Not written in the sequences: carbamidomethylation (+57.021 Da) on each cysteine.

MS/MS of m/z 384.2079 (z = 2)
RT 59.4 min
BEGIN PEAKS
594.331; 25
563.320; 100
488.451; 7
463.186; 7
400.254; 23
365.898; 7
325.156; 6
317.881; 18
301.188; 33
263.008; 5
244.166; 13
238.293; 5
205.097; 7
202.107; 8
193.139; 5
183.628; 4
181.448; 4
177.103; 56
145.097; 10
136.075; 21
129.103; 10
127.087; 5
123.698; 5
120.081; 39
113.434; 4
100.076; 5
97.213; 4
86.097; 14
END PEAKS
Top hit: GFYVGPK (0.99)
PTMs: none; Precursor error: -0.2 ppm; Share of listed intensity explained: 67%; Bond coverage: 4 of 6; Residues the ladder does not order: G1-F2, P6-K7
Fragment ions: y5 at 563.320, a2 at 177.103, F immonium at 120.081, y3 at 301.188, y4 at 400.254, Y immonium at 136.075, y2 at 244.166, y1-H2O at 129.103, b2 at 205.097

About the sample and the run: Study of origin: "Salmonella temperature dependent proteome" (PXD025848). Species of origin: Salmonella enterica subsp. enterica serovar Typhimurium str. 14028S. Experimental condition: strain: 14028s (NCTC 12023); genotype: wild type; material: whole cell lysate; treatment: growth temperature 20 °C; medium: LB medium. The digesting enzyme was trypsin. Data were collected on Q Exactive.